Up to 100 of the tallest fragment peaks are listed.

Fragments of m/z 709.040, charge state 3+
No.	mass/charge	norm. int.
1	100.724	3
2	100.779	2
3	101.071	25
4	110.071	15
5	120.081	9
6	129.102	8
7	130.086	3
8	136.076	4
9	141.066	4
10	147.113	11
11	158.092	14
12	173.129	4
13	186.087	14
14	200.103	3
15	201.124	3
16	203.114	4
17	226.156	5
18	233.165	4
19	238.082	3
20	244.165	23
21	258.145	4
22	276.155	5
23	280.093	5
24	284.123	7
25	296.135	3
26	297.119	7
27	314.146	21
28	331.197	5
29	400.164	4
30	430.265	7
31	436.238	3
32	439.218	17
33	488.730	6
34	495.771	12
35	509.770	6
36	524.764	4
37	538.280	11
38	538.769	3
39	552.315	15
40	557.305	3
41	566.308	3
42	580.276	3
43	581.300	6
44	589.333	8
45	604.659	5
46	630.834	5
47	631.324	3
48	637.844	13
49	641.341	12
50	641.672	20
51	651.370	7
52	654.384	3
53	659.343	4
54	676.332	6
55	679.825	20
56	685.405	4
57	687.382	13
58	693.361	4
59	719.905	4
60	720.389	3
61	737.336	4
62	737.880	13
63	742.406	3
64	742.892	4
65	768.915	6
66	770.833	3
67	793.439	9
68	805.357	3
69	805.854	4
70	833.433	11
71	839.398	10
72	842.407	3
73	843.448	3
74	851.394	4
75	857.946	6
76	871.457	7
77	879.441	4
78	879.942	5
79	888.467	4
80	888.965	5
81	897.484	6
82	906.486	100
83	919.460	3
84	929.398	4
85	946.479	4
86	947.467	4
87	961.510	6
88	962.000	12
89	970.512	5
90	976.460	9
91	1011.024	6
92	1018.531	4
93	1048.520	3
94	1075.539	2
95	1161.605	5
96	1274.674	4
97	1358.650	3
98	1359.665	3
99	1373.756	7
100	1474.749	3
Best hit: NAQPEFMHLRHILVYEK
Confidence: very high
Also possible: none
Modified residues: none; Calculated mass: 2124.0939 Da; Intensity explained: 47%; Species: Akkermansia muciniphila; Measured neutral mass: 2124.098 Da; Order taken from the database: N1-A2, H8-I12
What each peak is:
m/z 101.071: imm(Q)
m/z 110.071: imm(H)
m/z 120.081: imm(F)
m/z 129.102: y1-H2O
m/z 130.086: y1-NH3
m/z 136.076: imm(Y)
m/z 147.113: y1
m/z 158.092: a2
m/z 186.087: b2
m/z 200.103: AQ internal
m/z 258.145: y2-H2O
m/z 276.155: y2
m/z 296.135: b3-H2O
m/z 297.119: b3-NH3
m/z 314.146: b3
m/z 439.218: y3
m/z 538.280: y4
m/z 604.659: y14+++
m/z 651.370: y5
m/z 654.384: y10++
m/z 719.905: y11++
m/z 737.880: b12++
m/z 793.439: y12++
m/z 857.946: y13++
m/z 897.484: y14-H2O++
m/z 906.486: y14++
m/z 961.510: y15-H2O++
m/z 962.000: y15-NH3++
m/z 970.512: y15++
m/z 1474.749: b12
Probably mixed in: VTAREKGEFIEVDPADVHYMDVSPK/4 at m/z 708.86, with b2 201.124, y2 244.165, y3 331.197, y4 430.265, b5 557.305, y6 676.332, y7 839.398, b8 871.457, y8 976.460, b9 1018.531

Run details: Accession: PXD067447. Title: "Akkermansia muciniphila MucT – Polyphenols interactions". Sample from Akkermansia muciniphila ATCC BAA-835. Experimental condition: strain: MucT (ATCC BAA-835); material: cells; medium: basal medium; treatment: vehicle control; time: 21 h. Protease: trypsin. MS instrument: Orbitrap Exploris 480 | fragmentation: HCD.